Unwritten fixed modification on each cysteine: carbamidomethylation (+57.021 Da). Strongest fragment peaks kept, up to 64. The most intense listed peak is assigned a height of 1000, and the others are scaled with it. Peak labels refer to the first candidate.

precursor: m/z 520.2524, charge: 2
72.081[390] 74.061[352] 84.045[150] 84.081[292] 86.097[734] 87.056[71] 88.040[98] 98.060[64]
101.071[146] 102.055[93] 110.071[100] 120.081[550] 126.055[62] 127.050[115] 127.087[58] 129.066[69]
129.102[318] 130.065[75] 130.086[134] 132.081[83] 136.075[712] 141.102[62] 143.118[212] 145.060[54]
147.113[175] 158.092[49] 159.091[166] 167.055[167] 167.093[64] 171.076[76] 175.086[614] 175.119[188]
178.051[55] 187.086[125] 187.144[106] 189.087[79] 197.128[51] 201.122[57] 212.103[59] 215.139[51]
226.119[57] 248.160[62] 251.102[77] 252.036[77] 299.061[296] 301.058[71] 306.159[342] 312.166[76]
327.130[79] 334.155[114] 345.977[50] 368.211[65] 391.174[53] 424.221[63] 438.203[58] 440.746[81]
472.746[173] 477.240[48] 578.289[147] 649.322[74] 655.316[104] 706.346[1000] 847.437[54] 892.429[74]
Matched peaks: 175.119 [y1], 477.240 [y4], 578.289 [y5], 649.322 [y6], 706.346 [y7], 892.429 [y8], 334.155 [b2], 391.174 [b3], 158.092 [y1-NH3], 438.203 [y8-NH3++], 306.159 [a2], 74.061 [imm T], 87.056 [imm N], 120.081 [imm F], 159.091 [imm W]
Possible sequences:
#1 FWGATNTSR [very strong]
Mods: none | Precursor error: +1.9 ppm | Share of listed intensity explained: 32% | Bond coverage: 6 of 8 | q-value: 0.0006 | Protein match: Protein RCC2 (RCC2, Q9P258)

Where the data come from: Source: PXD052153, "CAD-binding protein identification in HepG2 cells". Species sampled: Homo sapiens. The sample: strain: HepG2; material: cell lysate; genotype: stable expression of FLAG-tagged CAD; treatment: pull-down with bait FLAG-CAD; extract: anti-FLAG M2 affinity purification, on-bead tryptic digest. The digestion used trypsin. Setup: Q Exactive, HCD.